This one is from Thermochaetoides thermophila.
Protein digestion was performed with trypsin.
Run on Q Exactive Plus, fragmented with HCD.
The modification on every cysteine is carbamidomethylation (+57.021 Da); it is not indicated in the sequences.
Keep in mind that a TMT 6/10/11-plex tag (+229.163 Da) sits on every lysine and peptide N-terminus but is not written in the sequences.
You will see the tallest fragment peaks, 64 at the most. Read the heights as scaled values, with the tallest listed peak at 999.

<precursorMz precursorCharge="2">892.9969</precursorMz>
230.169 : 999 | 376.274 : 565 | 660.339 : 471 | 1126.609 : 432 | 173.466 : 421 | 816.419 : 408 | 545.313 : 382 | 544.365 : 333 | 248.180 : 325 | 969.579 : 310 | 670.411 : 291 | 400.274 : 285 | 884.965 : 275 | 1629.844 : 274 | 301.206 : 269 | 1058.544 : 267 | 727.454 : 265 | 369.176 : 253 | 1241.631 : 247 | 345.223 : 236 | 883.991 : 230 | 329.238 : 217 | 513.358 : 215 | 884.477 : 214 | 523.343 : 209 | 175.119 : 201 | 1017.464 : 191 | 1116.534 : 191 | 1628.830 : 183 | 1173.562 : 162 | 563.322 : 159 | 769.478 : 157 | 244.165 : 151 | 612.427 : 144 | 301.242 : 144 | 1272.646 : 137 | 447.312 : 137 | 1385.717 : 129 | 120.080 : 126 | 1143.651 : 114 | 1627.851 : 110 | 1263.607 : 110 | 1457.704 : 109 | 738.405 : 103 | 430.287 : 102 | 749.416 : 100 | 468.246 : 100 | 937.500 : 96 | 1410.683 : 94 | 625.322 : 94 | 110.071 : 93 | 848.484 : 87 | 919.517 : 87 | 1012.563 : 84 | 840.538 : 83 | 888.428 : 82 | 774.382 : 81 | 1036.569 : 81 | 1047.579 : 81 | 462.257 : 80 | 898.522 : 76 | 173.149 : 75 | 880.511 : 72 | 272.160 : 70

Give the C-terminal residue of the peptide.
Lysine, symbol K.

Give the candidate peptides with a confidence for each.
TMYLQAVCAAAK
Assignment confidence: 0.90
Other candidates: none

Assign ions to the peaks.
230.169  whole tag
376.274  y1
883.991  prec-H2O++
884.477  prec-NH3++
447.312  y2
738.405  b4
430.287  y2-NH3
749.416  y5
937.500  b6
625.322  b3
848.484  y6
919.517  y7
1036.569  b7
1047.579  y8
462.257  b2